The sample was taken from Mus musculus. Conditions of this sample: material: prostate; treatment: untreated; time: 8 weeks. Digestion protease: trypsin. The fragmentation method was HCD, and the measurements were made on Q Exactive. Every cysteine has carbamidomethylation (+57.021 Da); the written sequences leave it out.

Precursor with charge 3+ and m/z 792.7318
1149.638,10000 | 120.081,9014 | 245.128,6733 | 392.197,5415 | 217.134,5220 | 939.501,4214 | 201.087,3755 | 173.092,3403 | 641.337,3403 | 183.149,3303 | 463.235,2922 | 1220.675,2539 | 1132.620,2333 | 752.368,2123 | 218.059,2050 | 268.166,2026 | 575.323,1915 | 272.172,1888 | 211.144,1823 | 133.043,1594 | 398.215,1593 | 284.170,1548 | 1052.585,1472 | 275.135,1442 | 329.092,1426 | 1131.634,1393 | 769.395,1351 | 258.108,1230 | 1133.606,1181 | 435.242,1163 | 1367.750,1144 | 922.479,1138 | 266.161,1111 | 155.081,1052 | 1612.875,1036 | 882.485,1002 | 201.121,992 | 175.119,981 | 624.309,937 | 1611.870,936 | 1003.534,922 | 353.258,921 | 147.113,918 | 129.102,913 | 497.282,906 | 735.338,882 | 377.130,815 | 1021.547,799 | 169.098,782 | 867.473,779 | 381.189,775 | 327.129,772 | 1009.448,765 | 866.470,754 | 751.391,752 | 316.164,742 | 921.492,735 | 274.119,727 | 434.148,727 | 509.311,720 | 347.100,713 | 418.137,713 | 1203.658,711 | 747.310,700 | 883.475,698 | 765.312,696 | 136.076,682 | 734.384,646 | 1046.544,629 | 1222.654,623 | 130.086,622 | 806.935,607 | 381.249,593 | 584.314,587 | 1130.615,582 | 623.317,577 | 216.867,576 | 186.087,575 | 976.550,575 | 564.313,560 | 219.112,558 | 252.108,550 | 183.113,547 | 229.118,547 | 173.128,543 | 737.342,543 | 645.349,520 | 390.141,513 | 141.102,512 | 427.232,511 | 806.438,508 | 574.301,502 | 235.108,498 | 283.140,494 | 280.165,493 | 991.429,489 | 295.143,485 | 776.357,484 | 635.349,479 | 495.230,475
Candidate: AEGCFSLPFFAPLGLQGSVNHK
Confidence: 0.99
Mods: only the fixed ones | Elemental formula: C109H162N28O30S | Monoisotopic mass: 2375.1732 Da | Explained intensity: 78% | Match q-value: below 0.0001 | Protein: Gasdermin-A (Gsdma, Q9EST1) | Position in protein: 172-193 | Precursor neutral mass: 2375.174 Da | Stretches of unproven order: A1-E2, F5-L7, P8-F9
Annotated peaks: {"y_1 +K": 147.113, "y_2 +H": 284.170, "y_3 +N": 398.215, "y_4 +V": 497.282, "y_5 +S": 584.314, "y_6 +G": 641.337, "y_7 +Q": 769.395, "y_8 +L": 882.485, "y_9 +G": 939.501, "y_10 +L": 1052.585, "y_11 +P": 1149.638, "y_11++": 575.323, "y_12 +A": 1220.675, "y_13 +F": 1367.750, "y_15 +PF": 1611.870, "y_15++": 806.438, "b_2 +AE": 201.087, "b_3 +G": 258.108, "b_4 +C": 418.137, "b_9": 1009.448, "y_1-H2O": 129.102, "y_1-NH3": 130.086, "y_2-H2O": 266.161, "y_3-NH3": 381.189, "y_6-NH3": 624.309, "y_7-H2O": 751.391, "y_7-NH3": 752.368, "y_9-H2O": 921.492, "y_9-NH3": 922.479, "y_11-H2O": 1131.634, "y_11-NH3": 1132.620, "y_12-NH3": 1203.658, "b_7-H2O": 747.310, "b_9-H2O": 991.429, "a_2": 173.092, "int. AP-CO": 141.102, "int. AP": 169.098, "int. LP-CO": 183.149, "int. QG": 186.087, "int. LP": 211.144, "int. PF-CO": 217.134, "int. GC": 218.059, "int. FA": 219.112, "int. FS": 235.108, "int. PF": 245.128, "int. NH": 252.108, "int. PLG": 268.166, "int. FF": 295.143, "int. FAP": 316.164, "int. EGC-H2O": 329.092, "int. EGC": 347.100, "int. PLGL": 381.249, "int. PFF": 392.197, "int. PFFA": 463.235, "int. PLGLQ": 509.311, "Imm-F": 120.081, "Imm-C(cam)": 133.043, "y_15++ isotope": 806.935, "y_15 isotope": 1612.875}